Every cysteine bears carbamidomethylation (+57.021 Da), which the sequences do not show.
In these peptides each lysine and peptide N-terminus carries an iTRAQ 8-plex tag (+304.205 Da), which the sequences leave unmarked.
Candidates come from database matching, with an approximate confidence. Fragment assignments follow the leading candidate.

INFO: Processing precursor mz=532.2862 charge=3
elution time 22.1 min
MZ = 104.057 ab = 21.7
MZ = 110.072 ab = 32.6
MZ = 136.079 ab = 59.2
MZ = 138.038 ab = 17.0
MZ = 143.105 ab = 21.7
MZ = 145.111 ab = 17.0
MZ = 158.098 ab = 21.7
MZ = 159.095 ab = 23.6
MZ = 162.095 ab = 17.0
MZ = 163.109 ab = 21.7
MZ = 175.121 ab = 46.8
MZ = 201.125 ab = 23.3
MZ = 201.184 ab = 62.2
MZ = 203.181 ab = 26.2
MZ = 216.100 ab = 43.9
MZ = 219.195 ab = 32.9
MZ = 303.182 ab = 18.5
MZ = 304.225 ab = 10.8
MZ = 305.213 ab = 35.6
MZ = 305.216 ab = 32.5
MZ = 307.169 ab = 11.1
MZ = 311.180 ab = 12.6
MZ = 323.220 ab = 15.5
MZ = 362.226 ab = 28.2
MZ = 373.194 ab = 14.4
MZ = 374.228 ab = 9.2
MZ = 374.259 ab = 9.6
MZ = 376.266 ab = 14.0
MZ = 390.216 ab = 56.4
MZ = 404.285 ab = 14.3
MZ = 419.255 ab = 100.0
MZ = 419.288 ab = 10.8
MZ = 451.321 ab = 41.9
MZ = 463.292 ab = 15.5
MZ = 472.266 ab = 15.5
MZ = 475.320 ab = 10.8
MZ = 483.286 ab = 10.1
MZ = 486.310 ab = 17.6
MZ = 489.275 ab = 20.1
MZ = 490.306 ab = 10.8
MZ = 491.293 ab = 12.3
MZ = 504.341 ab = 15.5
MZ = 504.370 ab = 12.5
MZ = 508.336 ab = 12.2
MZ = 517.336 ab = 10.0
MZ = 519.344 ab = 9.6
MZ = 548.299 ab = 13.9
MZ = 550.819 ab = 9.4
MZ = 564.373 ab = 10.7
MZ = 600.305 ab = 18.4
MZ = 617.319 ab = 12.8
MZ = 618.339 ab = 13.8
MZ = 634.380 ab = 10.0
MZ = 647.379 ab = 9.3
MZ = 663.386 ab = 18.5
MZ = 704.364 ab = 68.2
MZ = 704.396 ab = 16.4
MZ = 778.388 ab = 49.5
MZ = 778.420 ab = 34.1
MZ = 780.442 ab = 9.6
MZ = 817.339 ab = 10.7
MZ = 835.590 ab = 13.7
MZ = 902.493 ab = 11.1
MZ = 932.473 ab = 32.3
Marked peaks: 175.121 = y1, 303.182 = y3, 390.216 = y4, 489.275 = y5, 704.364 = y7, 932.473 = y9, 419.255 = b1, 663.386 = b3, 778.420 = b4, 373.194 = y4-NH3, 600.305 = y6-NH3, 504.341 = a2, 216.100 = int SGA, 305.216 = whole tag
Call: NIMDISQVSGAR (prob. 0.99)
Formula: C59[13C]7H115N20[15N]O22S
Calculated monoisotopic mass: 1593.8451 Da
Bonds covered: 8 of 11
Protein match: K Homology domain-containing protein (Ahy_A09g042730, A0A444XRP0)
Protein positions: 278-289
Protein's organism: Arachis hypogaea
Precursor neutral mass: 1593.837 Da
Order not shown by the fragments: I2-M3, S6-Q7, G10-A11

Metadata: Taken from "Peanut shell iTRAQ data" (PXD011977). The sample analysed here came from Arachis hypogaea. The sample: run type: fraction series; material: shell; extract: high-pH reversed-phase peptide fraction; itraq channels: mixed treatment conditions. Digestion: trypsin. Acquisition instrument: TripleTOF 5600.